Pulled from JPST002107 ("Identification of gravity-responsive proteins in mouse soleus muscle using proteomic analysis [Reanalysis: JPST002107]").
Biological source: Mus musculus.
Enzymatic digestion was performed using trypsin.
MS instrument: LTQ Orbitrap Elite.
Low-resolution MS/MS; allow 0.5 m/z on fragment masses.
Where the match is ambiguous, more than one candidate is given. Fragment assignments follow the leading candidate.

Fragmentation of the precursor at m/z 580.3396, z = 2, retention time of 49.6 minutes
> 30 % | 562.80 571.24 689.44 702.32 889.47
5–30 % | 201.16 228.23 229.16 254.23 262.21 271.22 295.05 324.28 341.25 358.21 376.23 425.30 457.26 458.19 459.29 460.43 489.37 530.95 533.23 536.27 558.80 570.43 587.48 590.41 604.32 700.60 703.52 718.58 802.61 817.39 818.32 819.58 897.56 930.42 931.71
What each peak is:
- y4, 376.23
- y5 +L, 489.37
- y6 +T, 590.41
- y7 +V, 689.44
- y8 +L, 802.61
- y9 +S, 889.47
- y10(2+) +K(carb), 530.95
- b2 +VK(carb), 271.22
- b3 +S, 358.21
- b5 +LV, 570.43
- b2-NH3, 254.23
- b3-NH3, 341.25
- precursor-H2O(2+), 571.24
Top candidate: VK(carb)SLVTLDGGK (prob. 0.85); alternatively (carb)-VKSLVTLDGGK (prob. 0.05)
The site of the modification is ambiguous.
Intensity explained: 47%
Protein: Fatty acid-binding protein, heart (Fabp3, P11404)
Protein positions: 81-91
Organism: Mus musculus
Order not shown by the fragments: D8-K11